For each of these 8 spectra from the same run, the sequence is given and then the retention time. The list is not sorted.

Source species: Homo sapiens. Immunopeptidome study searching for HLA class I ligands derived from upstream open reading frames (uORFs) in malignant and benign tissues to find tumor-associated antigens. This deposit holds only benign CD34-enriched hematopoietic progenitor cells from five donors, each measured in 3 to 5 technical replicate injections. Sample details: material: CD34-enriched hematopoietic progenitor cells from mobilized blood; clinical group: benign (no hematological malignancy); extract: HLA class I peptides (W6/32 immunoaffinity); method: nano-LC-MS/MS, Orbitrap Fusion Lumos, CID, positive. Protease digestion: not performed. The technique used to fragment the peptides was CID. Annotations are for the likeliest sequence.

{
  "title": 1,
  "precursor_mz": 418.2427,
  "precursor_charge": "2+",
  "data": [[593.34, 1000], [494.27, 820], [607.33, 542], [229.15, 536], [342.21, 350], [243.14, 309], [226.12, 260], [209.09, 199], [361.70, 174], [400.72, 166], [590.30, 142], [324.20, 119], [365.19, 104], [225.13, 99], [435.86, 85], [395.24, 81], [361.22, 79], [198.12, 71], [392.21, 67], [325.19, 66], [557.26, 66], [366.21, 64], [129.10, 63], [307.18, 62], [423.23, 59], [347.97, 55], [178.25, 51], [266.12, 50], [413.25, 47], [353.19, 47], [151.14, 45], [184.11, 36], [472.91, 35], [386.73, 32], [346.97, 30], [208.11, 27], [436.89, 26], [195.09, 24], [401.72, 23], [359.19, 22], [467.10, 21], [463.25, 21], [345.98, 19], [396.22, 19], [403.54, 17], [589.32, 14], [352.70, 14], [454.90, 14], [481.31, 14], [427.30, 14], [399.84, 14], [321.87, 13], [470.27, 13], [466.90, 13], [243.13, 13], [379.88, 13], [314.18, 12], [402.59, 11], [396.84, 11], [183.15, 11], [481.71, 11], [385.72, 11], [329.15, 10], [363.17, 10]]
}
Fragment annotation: 593.34: y6; 494.27: y5; 607.33: b6; 229.15: y2; 342.21: b3; 243.14: b2; 226.12: b2-17; 590.30: b6-17; 324.20: b3-18; 365.19: internal VAGH; 225.13: b2-18; 395.24: b4-18; 361.22: y7^2+; 198.12: b4-18^2+; 325.19: b3-17; 366.21: y3; 423.23: y4; 266.12: internal AGH; 413.25: b4; 195.09: internal GH; 396.22: b4-17; 589.32: b6-18; 352.70: b7^2+; 470.27: b5; 363.17: internal AGHP
Peptide candidates: {"NKVAGHPL": "confident, 99%"}
RT: 14.4 min

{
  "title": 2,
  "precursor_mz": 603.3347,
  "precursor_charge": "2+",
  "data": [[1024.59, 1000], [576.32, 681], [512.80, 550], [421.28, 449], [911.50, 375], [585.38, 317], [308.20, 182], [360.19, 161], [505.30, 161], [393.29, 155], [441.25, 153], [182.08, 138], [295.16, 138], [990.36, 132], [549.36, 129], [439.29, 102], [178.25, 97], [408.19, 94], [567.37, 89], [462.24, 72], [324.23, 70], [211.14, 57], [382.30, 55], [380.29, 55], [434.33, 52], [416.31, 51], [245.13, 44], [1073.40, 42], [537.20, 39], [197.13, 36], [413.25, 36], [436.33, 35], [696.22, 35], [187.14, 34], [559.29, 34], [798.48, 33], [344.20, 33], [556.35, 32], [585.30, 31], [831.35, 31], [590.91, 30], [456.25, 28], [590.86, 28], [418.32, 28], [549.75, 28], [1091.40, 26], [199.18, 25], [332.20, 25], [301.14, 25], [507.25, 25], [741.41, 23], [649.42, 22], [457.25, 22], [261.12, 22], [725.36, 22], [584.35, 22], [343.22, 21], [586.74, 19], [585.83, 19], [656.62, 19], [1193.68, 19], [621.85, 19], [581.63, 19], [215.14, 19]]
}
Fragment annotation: 1024.59: b9; 421.28: internal PPLL; 911.50: b8; 308.20: internal PPL; 505.30: y4; 441.25: internal PFPV; 182.08: y1; 295.16: y2; 408.19: b3; 324.23: internal PLL; 798.48: y7; 344.20: internal FPV; 261.12: b2
Peptide candidates: {"YPFPVPPLLY": "confident, 99%"}
RT: 101.6 min

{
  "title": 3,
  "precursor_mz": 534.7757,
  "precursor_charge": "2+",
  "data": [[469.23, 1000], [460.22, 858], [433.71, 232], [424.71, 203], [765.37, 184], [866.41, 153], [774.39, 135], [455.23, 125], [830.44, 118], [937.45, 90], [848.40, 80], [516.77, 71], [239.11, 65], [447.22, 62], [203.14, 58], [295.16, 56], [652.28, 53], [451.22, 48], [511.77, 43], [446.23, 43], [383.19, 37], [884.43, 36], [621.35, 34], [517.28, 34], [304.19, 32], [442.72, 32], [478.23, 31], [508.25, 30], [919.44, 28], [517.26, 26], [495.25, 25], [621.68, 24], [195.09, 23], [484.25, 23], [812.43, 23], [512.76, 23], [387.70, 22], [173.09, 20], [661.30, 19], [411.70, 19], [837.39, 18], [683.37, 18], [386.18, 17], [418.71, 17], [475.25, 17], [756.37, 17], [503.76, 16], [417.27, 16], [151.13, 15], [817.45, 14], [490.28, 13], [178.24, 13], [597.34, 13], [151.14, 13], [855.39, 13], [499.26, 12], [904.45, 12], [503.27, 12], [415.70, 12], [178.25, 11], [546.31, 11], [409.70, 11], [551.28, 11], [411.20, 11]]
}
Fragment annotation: 469.23: b8^2+; 460.22: b8-18^2+; 433.71: b7^2+; 424.71: b7-18^2+; 765.37: b6; 866.41: b7; 830.44: y7; 937.45: b8; 848.40: b7-18; 239.11: b2; 203.14: y2; 652.28: b5; 383.19: b6^2+; 304.19: y3; 919.44: b8-18; 484.25: y8^2+; 812.43: y7-18; 173.09: internal TA; 683.37: y6; 386.18: b3; 475.25: y8-18^2+; 417.27: y4; 546.31: y5
Peptide candidates: {"THFHELTAL": "confident, 99%"}
RT: 38.3 min

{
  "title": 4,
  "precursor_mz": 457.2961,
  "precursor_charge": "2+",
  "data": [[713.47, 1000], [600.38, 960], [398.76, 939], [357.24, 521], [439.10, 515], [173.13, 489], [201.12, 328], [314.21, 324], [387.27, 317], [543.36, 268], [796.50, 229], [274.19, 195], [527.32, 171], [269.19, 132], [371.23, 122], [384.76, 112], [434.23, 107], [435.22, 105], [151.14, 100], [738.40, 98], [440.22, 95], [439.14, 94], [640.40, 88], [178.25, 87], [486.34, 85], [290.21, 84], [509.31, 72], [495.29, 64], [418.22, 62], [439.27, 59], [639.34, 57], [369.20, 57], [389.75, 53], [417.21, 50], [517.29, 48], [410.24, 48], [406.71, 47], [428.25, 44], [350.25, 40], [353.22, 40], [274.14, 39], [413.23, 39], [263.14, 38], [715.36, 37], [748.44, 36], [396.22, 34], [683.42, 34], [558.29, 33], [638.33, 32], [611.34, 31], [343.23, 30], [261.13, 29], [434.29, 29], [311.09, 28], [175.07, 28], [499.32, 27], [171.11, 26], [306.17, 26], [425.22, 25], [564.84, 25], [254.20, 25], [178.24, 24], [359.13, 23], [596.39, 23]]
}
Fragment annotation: 713.47: y7; 600.38: y6; 398.76: b8^2+; 357.24: y7^2+; 173.13: a2; 201.12: b2; 314.21: b3; 387.27: y3; 543.36: y5; 796.50: b8; 274.19: y2; 527.32: b6; 371.23: b4; 640.40: b7; 486.34: y4; 509.31: b6-18; 389.75: b8-18^2+; 410.24: b5-18; 428.25: b5; 353.22: b4-18; 343.23: a4; 499.32: a6; 171.11: internal LG
Peptide candidates: {"SLLGGVLRV": "confident, 99%"}
RT: 65.2 min

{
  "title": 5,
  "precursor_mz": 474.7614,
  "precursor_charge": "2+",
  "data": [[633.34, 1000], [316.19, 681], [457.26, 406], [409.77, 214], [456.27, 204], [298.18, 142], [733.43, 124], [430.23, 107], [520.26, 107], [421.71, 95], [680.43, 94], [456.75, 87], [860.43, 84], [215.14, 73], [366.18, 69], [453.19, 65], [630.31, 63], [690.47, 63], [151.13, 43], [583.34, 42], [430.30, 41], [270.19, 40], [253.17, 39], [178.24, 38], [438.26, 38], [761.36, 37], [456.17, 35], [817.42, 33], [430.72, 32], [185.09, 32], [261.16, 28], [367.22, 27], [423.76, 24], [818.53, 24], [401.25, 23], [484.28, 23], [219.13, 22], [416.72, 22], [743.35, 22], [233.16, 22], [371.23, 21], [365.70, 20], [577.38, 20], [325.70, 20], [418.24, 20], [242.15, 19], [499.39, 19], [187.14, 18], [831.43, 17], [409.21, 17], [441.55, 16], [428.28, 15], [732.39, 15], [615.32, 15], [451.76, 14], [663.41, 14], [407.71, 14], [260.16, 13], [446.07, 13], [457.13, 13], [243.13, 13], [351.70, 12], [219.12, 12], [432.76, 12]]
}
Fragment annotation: 633.34: b6; 316.19: y3; 298.18: y3-18; 520.26: b5; 366.18: b3; 583.34: y6; 817.42: b8; 185.09: internal PS; 219.13: y2; 365.70: b7^2+; 409.21: b8^2+; 615.32: b6-18
Peptide candidates: {"DHIPGIPSL": "confident, 99%"}
Probably co-isolated: LRPPLLQL [z=2] - 260.16: y2; 270.19: b2; 577.38: b5; 680.43: y6; 690.47: b6; 818.53: b7
RT: 64.3 min

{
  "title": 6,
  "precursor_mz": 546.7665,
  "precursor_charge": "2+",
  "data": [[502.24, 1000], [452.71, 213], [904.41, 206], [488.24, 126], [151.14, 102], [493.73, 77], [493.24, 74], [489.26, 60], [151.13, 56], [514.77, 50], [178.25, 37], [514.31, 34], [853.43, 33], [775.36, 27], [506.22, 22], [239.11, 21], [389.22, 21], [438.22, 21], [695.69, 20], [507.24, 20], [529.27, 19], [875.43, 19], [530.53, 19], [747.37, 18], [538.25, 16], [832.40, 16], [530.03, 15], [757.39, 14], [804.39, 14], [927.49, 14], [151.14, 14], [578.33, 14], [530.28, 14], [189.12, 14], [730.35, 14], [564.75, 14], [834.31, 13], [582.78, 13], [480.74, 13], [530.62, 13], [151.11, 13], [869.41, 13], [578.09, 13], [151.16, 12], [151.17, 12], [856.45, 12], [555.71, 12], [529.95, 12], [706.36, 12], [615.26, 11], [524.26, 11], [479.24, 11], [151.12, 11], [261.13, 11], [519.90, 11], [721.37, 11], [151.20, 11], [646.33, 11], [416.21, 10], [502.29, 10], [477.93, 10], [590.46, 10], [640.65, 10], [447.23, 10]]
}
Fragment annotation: 502.24: b8^2+; 452.71: b7^2+; 904.41: b7; 493.73: b8-17^2+; 493.24: b8-18^2+; 775.36: b6; 389.22: b3; 747.37: a6; 538.25: p-17^2+; 832.40: y7; 189.12: y2; 261.13: b2
Peptide candidates: {"M[+15.9949]LKEEQEVA": "probable, 95%"}
RT: 22.4 min

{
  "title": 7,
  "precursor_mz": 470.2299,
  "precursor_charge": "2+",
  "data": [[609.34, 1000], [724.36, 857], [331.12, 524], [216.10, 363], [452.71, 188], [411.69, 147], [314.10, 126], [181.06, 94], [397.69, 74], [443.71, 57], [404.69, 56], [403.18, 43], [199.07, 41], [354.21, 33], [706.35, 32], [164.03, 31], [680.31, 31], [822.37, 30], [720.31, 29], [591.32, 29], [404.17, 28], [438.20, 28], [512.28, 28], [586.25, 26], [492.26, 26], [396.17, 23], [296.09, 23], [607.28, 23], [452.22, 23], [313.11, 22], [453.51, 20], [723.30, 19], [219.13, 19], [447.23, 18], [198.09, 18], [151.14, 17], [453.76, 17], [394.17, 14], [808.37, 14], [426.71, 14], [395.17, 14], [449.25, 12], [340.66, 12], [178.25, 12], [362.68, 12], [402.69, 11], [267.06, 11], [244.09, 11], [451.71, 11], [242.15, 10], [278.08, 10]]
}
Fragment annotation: 609.34: y6; 724.36: y7; 331.12: b3; 216.10: b2; 411.69: b8^2+; 314.10: b3-17; 403.18: b8-17^2+; 199.07: b2-17; 354.21: y3; 706.35: y7-18; 822.37: b8; 591.32: y6-18; 512.28: y5; 586.25: b6; 492.26: internal PGTHV; 313.11: b3-18; 723.30: b7; 198.09: b2-18; 426.71: y8^2+; 362.68: y7^2+; 402.69: b8-18^2+; 244.09: internal QD
Peptide candidates: {"SQDPGTHVV": "confident, 99%"}
RT: 20.2 min

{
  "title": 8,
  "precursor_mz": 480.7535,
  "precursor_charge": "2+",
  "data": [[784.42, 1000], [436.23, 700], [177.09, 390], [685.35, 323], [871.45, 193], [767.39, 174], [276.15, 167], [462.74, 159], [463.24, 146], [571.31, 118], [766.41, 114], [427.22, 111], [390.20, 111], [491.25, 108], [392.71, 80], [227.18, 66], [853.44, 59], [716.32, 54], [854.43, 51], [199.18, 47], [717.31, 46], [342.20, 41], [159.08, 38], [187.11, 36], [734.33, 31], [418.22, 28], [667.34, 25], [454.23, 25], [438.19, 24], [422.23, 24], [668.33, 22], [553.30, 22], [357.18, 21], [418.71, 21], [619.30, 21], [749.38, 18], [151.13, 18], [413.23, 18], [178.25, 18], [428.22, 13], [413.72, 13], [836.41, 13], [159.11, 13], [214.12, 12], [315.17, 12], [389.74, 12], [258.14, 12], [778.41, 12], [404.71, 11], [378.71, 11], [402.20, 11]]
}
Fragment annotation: 784.42: b7; 177.09: y2; 685.35: b6; 871.45: b8; 767.39: b7-17; 276.15: y3; 571.31: b5; 766.41: b7-18; 390.20: y4; 491.25: y5; 227.18: b2; 853.44: b8-18; 716.32: y7-18; 854.43: b8-17; 199.18: a2; 717.31: y7-17; 342.20: b3; 159.08: y2-18; 187.11: internal VS; 734.33: y7; 667.34: b6-18; 668.33: b6-17; 553.30: b5-18; 357.18: internal LDQ; 619.30: y6; 159.11: internal VS-28; 214.12: internal NV; 315.17: internal TNV; 258.14: y3-18; 402.20: internal TNVS
Peptide candidates: {"ILDQTNVSA": "confident, 99%"}
RT: 39.8 min